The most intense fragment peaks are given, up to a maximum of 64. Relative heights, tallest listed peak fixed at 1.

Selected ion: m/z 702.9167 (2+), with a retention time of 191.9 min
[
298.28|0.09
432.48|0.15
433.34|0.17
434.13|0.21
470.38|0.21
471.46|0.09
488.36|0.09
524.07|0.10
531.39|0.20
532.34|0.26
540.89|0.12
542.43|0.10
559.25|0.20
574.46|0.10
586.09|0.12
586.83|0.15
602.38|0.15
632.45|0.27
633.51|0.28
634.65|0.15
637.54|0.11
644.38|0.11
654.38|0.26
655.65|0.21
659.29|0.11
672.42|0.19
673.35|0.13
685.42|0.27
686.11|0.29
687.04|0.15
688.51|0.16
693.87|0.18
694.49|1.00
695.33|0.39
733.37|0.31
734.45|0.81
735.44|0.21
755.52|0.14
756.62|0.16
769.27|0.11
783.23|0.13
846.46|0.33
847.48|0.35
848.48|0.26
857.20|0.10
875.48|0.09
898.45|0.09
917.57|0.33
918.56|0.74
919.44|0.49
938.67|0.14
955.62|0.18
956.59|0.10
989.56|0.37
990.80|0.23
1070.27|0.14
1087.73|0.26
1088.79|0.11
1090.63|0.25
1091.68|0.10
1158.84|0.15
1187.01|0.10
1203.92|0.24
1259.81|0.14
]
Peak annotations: {"y4": 432.48, "y5 +V": 531.39, "y6 +T": 632.45, "y7 +T": 733.37, "y8 +I": 846.46, "y9 +A": 917.57, "b5": 488.36, "b6 +A": 559.25, "b7 +I": 672.42, "b3-H2O": 298.28, "b5-H2O": 470.38, "b7-H2O": 654.38, "b8-H2O": 755.52, "b10-H2O": 955.62, "prec-H2O 2+": 693.87, "b10-H2O isotope": 956.59}
Suggested sequence: TTLTAAITTVLATK, 90%
Mods: none
Chemical formula: C62H113N15O21
Bonds covered: 6 of 13
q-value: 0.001

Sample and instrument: The sample: organism: Homo sapiens; material: decellularized breast tissue extracellular matrix; method: nanoLC-MS/MS, LTQ-Orbitrap Elite. Digestion enzyme: trypsin. Ion dissociation was performed by CID. MS2 resolution: low (0.5 m/z tolerance).